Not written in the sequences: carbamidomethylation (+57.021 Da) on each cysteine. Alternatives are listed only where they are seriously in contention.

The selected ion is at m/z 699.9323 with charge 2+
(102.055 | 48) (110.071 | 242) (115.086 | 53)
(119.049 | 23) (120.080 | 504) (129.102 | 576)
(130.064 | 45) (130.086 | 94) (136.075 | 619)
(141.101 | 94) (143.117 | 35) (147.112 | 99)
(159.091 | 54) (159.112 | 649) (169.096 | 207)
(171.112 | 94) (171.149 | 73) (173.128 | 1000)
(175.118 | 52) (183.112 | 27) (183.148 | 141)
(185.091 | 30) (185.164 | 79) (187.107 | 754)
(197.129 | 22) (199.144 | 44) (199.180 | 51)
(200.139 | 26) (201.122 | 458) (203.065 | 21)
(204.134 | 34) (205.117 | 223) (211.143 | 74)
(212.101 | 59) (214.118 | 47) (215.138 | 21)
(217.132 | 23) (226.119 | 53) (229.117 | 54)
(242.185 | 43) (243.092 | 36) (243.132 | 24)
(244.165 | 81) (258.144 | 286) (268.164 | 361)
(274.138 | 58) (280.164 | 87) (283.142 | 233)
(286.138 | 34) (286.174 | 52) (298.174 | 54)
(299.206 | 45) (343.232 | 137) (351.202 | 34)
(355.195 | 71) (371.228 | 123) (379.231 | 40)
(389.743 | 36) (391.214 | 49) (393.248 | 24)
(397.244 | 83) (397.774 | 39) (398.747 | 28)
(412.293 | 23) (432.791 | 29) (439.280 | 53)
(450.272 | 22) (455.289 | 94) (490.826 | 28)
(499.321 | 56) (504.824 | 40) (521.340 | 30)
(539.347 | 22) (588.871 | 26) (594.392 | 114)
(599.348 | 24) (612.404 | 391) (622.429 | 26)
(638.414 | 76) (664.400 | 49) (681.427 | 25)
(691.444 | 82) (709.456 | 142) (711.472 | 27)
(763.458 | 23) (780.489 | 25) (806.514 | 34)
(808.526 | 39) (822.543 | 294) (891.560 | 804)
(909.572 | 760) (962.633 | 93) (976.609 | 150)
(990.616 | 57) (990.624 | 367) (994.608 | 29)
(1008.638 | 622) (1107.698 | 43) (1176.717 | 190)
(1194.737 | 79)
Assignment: SLGLKLPISVVSVS
Probability correct: 99%
Modified residues: none
Intensity explained: 61%
Backbone bonds with an ion: 11 of 13
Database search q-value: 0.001
Source protein: Ribosomal 40S subunit protein S17B (DASC09_033100, A0AAV5QN69)
Peptide ends: one end was not made by the enzyme
Order taken from the database: S1-L2, V13-S14
Peak assignments: 205.12: y(2) | 391.21: y(4) | 201.12: b(2) | 258.14: b(3) | 371.23: b(4) | 499.32: b(5) | 612.40: b(6) | 709.46: b(7) | 822.54: b(8) | 909.57: b(9) | 455.29: b(9)²⁺ | 1008.64: b(10) | 504.82: b(10)²⁺ | 1107.70: b(11) | 1194.74: b(12) | 187.11: y(2)-H2O | 274.14: y(3)-H2O | 183.11: b(2)-H2O | 594.39: b(6)-H2O | 691.44: b(7)-H2O | 891.56: b(9)-H2O | 990.62: b(10)-H2O | 1176.72: b(12)-H2O | 588.87: b(12)-H2O²⁺ | 173.13: a(2) | 343.23: a(4) | 143.12: internal-LG-CO | 171.11: internal-LG | 171.15: internal-VV-CO | 183.15: internal-LP-CO | 199.14: internal-VV | 211.14: internal-LP | 242.19: internal-LK | 268.16: internal-SVV-H2O | 280.16: internal-PIS-H2O | 286.17: internal-SVV | 298.17: internal-PIS | 299.21: internal-GLK | 397.24: internal-PISV

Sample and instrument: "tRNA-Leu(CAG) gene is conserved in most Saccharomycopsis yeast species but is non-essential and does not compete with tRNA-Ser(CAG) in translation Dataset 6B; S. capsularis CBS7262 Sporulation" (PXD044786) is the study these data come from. Species sampled: Saccharomycopsis capsularis. Cells scraped from YM agar after 24 days at 25°C; PreOmics iST lysis and LysC/trypsin digestion, with or without iST pseudo-fractionation; nanoLC C18 with 60 or 180 min gradient; Q Exactive DDA top-12 HCD. Sample conditions: strain: CBS7262; material: cells; treatment: sporulation conditions; medium: YM agar; time: 24 days at 25°C. Proteins were digested with trypsin. Run on Q Exactive. These are deconvoluted peaks, so an ion of higher charge, the precursor included, can appear at its 1+ m/z.